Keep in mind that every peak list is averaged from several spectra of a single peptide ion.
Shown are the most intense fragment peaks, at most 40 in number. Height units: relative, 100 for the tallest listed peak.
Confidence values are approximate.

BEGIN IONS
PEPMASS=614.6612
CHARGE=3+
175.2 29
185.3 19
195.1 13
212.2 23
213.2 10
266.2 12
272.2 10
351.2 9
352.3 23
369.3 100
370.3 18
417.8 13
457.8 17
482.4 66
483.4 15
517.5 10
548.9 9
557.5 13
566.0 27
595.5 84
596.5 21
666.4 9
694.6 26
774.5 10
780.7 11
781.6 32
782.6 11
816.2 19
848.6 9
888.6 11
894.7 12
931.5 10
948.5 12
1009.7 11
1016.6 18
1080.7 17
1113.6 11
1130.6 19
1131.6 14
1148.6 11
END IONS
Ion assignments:
mz,ion
175.2,y1 +R
272.2,y2 +P
369.3,y3 +P
185.3,y3^2
482.4,y4 +L
595.5,y5 +L
694.6,y6 +V
781.6,y7 +S
894.7,y8 +L
1009.7,y9 +D
1080.7,y10 +A
780.7,y15^2
816.2,y16^2 +A
212.2,b2 +NP
948.5,b10
1148.6,b12 +LS
351.2,y3-H2O
352.3,y3-NH3
195.1,b2-NH3
266.2,b3-NH3
931.5,b10-NH3
1130.6,b12-H2O
566.0,b12-H2O^2
370.3,y3 M+1
483.4,y4 M+1
596.5,y5 M+1
782.6,y7 M+1
1131.6,b12-H2O M+1
Call: NPAGGPHMADLSVLLPPR 0.99
Calculated monoisotopic mass: 1840.9618 Da
Matched intensity: 83%
Bonds covered: 12 of 17
Order taken from the database: N1-P2, G4-M8

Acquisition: organism=Zea mays. Peptides were fragmented with HCD. Fragment tolerance: 0.5 m/z.